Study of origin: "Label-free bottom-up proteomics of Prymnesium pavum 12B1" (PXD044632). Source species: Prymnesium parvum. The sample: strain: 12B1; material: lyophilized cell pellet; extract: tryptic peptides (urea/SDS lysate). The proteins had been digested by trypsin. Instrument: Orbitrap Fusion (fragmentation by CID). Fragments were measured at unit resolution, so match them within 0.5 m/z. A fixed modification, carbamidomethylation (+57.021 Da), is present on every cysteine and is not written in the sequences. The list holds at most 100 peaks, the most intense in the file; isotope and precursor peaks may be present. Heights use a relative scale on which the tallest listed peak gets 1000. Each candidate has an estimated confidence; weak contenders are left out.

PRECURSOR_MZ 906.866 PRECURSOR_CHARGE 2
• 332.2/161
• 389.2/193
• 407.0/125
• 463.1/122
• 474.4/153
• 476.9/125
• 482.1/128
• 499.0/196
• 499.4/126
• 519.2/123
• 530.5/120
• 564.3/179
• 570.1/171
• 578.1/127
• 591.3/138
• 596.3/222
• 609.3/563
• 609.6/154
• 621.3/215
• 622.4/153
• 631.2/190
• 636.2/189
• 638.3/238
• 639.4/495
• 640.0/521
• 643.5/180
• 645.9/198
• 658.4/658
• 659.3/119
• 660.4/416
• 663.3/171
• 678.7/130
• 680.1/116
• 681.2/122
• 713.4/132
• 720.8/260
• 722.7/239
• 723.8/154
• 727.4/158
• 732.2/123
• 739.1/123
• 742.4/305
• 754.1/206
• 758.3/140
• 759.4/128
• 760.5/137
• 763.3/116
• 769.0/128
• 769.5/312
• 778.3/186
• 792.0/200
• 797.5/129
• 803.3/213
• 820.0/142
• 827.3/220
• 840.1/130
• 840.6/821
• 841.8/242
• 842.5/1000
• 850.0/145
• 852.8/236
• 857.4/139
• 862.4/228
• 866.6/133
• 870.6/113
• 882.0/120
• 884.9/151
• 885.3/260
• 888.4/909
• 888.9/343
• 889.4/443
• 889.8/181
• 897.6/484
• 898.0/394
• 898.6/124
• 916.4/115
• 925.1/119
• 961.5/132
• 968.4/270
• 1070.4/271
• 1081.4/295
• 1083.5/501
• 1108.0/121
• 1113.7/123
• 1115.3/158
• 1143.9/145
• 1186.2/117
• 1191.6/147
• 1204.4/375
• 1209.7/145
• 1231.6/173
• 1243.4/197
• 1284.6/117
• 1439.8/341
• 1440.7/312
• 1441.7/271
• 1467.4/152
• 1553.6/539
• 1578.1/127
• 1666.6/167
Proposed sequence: [+27.9949]-YGTGYCDAQCPHDLK
Conf.: 0.85
Mods: formylation on the N-terminus
Chemical formula: C76H109N21O27S2
Intensity explained: 18%
Backbone bonds with an ion: 9 of 14
Observed mass: 1811.717 Da
Peak assignments:
y_5: 609.3
b_13: 1553.6
y_9: 1083.5
parent-H2O 2+: 898.0
b_10: 1204.4
y_6: 769.5
y_8: 968.4
b_7-H2O: 827.3
y_10: 1243.4
b_5: 570.1
b_14: 1666.6
y_5-H2O: 591.3
b_4: 407.0
b_8: 916.4